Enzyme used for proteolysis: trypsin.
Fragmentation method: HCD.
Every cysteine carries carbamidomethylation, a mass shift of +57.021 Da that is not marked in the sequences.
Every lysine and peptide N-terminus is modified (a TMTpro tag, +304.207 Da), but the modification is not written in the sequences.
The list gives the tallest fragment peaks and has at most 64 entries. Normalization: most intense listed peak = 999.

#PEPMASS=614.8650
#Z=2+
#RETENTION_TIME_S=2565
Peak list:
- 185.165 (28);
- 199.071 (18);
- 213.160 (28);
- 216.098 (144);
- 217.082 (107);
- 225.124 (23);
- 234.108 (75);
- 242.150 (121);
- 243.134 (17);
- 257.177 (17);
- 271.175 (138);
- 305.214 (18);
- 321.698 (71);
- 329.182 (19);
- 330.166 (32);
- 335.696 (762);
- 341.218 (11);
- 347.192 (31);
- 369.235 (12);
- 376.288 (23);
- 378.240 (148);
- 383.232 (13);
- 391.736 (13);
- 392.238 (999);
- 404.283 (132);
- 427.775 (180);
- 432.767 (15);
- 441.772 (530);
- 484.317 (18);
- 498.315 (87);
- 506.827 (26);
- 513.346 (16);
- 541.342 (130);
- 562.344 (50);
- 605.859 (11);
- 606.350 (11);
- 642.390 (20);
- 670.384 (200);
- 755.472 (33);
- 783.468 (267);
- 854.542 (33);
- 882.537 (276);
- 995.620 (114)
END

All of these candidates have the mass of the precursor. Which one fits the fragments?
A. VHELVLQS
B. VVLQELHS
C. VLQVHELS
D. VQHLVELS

Option: A; peptide: VHELVLQS. Matched b and y ions stand at 12 for A, 2 for B, 2 for C and 2 for D.

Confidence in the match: 99%
Fragment matches: 185.165 -> internal LV-CO; 213.160 -> internal LV; 216.098 -> y2-H2O; 217.082 -> y2-NH3; 225.124 -> internal EL-H2O; 234.108 -> y2; 242.150 -> internal LQ; 243.134 -> internal EL; 305.214 -> cleaved tag; 329.182 -> y3-H2O; 330.166 -> y3-NH3; 341.218 -> internal VLQ; 347.192 -> y3; 376.288 -> a1; 383.232 -> b4-H2O++; 392.238 -> b4++; 404.283 -> b1; 432.767 -> b5-H2O++; 441.772 -> b5++; 498.315 -> b6++; 513.346 -> a2; 541.342 -> b2; 562.344 -> b7++; 605.859 -> p-H2O++; 606.350 -> p-NH3++; 642.390 -> a3; 670.384 -> b3; 755.472 -> a4; 783.468 -> b4; 854.542 -> a5; 882.537 -> b5; 995.620 -> b6